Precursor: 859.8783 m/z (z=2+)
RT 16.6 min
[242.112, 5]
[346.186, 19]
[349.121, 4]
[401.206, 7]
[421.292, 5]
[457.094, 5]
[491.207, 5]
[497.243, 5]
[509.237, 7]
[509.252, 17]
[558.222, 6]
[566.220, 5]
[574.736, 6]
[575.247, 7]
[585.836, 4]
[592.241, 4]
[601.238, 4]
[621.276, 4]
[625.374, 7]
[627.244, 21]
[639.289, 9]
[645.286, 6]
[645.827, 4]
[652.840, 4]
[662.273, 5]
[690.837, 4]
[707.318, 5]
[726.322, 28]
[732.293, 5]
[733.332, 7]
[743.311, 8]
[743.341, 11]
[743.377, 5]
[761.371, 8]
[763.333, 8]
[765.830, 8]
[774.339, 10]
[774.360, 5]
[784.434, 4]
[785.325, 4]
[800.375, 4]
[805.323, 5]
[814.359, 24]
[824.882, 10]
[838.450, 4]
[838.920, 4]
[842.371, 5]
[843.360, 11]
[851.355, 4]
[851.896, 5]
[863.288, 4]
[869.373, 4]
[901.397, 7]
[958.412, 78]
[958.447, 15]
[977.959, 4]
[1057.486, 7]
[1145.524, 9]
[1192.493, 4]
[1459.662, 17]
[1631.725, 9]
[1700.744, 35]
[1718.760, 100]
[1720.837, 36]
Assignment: ATSSNNSVGSSSMYGGGR
Match confidence: 90%
Chemical formula: C66H107N23O29S
Monoisotopic mass: 1717.7326 Da
Precursor mass error: +5.5 ppm
Intensity explained: 42%
Bond coverage: 7 of 17
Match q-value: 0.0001
Labelled peaks: b3-H2O (242.112), y4 (346.186), y5 (509.252), b6-NH3 (558.222), b6 (575.247), y13-NH3²⁺ (621.276), b7 (662.273), b8-H2O (743.341), y8 (814.359), y9 (901.397), y10 (958.412), y11 (1057.486), b13-H2O (1192.493), precursor (1718.760)

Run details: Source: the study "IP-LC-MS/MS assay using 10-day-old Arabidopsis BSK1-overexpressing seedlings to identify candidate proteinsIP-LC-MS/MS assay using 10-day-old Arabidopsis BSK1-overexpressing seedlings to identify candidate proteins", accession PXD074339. The sample analysed here came from Arabidopsis thaliana. Digestion enzyme: trypsin. Instrument: timsTOF Pro, CID.